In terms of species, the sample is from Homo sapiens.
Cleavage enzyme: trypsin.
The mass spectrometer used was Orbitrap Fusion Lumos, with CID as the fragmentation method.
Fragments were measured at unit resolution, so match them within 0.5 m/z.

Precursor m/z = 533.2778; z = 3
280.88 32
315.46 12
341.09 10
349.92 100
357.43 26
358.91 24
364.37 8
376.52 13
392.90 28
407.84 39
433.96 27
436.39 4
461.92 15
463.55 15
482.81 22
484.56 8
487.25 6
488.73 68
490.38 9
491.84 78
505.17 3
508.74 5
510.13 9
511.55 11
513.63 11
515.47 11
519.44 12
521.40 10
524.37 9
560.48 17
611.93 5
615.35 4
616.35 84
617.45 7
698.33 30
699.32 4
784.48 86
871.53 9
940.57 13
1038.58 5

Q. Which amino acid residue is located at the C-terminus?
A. Lysine (K).

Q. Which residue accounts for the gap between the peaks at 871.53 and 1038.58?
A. Measured gap 167.05 versus residue mass 167.00: a match to serine (S) with phosphorylation.

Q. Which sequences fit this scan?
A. [TMT6plex]-SGLEPASS[Phospho]PSK[TMT6plex]
Assignment confidence: high, 98%

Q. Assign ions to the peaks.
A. 376.52 is y1 | 463.55 is y2 | 560.48 is y3 | 280.88 is y3^2 | 364.37 is y4^2 | 407.84 is y5^2 | 491.84 is y7^2 | 487.25 is b3 | 616.35 is b4 | 357.43 is b5^2 | 784.48 is b6 | 392.90 is b6^2 | 871.53 is b7 | 436.39 is b7^2 | 1038.58 is b8 | 611.93 is b10^2 | 315.46 is y4-H3PO4^2 | 358.91 is y5-H3PO4^2 | 482.81 is y7-H2O^2 | 940.57 is b8-H3PO4 | 519.44 is b9-H3PO4^2 | 617.45 is b4 13C

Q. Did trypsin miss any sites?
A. No, none.

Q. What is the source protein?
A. Nuclear receptor corepressor 2 (NCOR2, Q9Y618), residues 1964 to 1974.